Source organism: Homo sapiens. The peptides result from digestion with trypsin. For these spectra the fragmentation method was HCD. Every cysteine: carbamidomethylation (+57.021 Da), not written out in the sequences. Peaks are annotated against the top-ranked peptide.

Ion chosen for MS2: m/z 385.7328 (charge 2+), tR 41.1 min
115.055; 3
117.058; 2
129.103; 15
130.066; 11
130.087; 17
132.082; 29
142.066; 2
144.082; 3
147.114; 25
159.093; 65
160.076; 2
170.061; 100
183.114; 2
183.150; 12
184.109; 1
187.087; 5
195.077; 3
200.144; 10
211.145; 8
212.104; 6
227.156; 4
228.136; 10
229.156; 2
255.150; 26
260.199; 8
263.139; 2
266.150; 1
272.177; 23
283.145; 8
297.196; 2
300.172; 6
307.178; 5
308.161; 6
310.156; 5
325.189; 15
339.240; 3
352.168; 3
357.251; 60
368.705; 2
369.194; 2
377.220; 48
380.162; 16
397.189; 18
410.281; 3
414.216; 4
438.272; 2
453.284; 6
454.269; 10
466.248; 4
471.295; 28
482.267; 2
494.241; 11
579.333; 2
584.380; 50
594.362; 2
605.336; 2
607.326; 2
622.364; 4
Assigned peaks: y1-H2O 129.103, y1-NH3 130.087, y1 147.114, immonium W 159.093, internal PL-CO 183.150, internal NP-CO 184.109, internal PL 211.145, internal NP 212.104, internal LN 228.136, y2 260.199, a2 272.177, b2 300.172, internal LNP 325.189, y3-H2O 339.240, y3 357.251, precursor-NH3^2 377.220, b3-NH3 397.189, b3 414.216, internal LNPL 438.272, y4-H2O 453.284, y4-NH3 454.269, y4 471.295, b4-NH3 494.241, y5 584.380, b5-NH3 607.326
Candidate: WLNPLK (very high)
Mods: none
Elemental formula: C38H59N9O8
Share of listed intensity explained: 62%
Bonds covered: 5 of 5
From protein: Structural maintenance of chromosomes protein 5 (SMC5, Q8IY18)
Location: 928-933
Organism: Homo sapiens
Order not shown by the fragments: none